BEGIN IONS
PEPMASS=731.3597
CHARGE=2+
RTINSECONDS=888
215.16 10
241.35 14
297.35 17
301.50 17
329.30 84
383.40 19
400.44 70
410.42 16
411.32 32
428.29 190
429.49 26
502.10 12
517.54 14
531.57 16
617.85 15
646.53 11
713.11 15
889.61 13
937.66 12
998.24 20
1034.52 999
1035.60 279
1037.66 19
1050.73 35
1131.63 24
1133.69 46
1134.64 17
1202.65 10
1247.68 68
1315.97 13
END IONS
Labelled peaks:
1034.52 → y9
1133.69 → y10
1247.68 → y11
329.30 → b3
428.29 → b4
1131.63 → b10
1202.65 → b11
411.32 → b4-NH3
400.44 → a4
429.49 → b4 M+1
1035.60 → y9 M+1
1134.64 → y10 M+1
Sequences that fit:
#1 TLNVPC[+57.0215]MDAEALK - very high, 99%
Modifications: carbamidomethylation on C6 | Elemental formula: C61H104N16O21S2 | Theoretical neutral mass: 1460.7003 Da | Precursor error: +3.1 ppm | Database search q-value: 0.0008 | Protein: Large ribosomal subunit protein uL1 (RpL10A, Q5UAS9) | Organism: Bombyx mori | Order not shown by the fragments: T1-L2, P5-E10, L12-K13

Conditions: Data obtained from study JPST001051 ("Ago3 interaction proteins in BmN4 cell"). Taxonomy: Bombyx mori. The sample: strain: BmN4; material: cell lysate; extract: anti-Ago3 immunoprecipitate. Digestion of the proteins employed trypsin. Run on LTQ Orbitrap Velos, fragmented with CID. Fragment masses are of low resolution, good to about 0.5 m/z.